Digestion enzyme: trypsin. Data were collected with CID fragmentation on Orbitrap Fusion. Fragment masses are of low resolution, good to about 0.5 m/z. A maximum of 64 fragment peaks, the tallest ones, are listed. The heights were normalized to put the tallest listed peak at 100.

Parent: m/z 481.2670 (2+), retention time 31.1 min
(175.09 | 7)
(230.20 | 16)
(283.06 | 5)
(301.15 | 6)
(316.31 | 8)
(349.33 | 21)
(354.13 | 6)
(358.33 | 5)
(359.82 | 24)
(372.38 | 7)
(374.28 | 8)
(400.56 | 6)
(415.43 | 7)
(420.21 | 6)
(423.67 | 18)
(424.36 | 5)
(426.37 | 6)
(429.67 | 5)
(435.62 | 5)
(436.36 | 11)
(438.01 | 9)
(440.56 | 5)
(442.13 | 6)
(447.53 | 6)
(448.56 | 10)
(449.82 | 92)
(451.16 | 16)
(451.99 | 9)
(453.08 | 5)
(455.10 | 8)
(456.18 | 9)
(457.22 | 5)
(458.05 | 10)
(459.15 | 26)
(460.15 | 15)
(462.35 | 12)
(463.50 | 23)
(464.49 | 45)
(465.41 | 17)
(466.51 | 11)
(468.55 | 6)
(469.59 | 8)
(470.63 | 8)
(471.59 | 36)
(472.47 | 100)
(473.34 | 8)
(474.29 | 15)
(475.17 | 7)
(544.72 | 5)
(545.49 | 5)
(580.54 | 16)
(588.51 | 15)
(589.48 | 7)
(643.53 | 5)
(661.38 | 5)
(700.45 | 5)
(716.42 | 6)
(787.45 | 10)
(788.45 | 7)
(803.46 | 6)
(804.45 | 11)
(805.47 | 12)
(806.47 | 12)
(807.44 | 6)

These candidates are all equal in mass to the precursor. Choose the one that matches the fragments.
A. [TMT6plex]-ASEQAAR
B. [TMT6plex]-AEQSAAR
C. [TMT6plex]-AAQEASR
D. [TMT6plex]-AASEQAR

D, peptide [TMT6plex]-AASEQAR. Matched b and y ions stand at 5 for A, 5 for B, 7 for C and 9 for D.

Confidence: 95%
Marked peaks:
175.09,y(1)
301.15,b(1)
354.13,b(2)-18
372.38,b(2)
374.28,y(3)
459.15,b(3)
472.47,precursor-18^2
588.51,b(4)
589.48,b(4) M+1
661.38,y(6)
716.42,b(5)
787.45,b(6)